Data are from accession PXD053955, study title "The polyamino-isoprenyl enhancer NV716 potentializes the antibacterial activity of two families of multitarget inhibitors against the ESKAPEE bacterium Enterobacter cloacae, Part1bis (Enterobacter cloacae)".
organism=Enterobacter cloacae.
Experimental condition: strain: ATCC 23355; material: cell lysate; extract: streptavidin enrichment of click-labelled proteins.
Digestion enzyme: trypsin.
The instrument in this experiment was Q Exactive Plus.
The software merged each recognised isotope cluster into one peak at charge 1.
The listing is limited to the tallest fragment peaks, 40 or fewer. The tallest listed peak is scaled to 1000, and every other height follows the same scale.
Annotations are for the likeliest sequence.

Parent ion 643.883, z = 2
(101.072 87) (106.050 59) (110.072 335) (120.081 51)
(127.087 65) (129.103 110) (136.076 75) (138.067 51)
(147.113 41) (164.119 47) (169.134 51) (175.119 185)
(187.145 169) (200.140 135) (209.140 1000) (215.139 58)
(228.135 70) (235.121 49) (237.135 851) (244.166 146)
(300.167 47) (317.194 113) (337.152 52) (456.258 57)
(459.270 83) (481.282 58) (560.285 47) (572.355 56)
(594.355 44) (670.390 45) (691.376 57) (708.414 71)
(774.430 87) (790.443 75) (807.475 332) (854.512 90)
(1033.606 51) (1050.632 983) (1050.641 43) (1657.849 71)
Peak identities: 147.11 (y1), 244.17 (y2), 854.51 (y9), 1050.63 (y11), 237.14 (b2), 129.10 (y1-H2O), 1033.61 (y11-NH3), 209.14 (a2), 200.14 (internal LN-CO), 228.14 (internal LN), 110.07 (imm. H)
Leading candidate: HVPVGGGLLNVPK (confidence 90%)
PTMs: none | Molecular formula: C59H99N17O15 | Monoisotopic mass: 1285.7507 Da | Explained intensity: 63% | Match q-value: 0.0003 | Protein's organism: Enterobacter cloacae | Measured neutral mass: 1285.751 Da | Residues the ladder does not order: H1-V2, P3-V4, G5-V11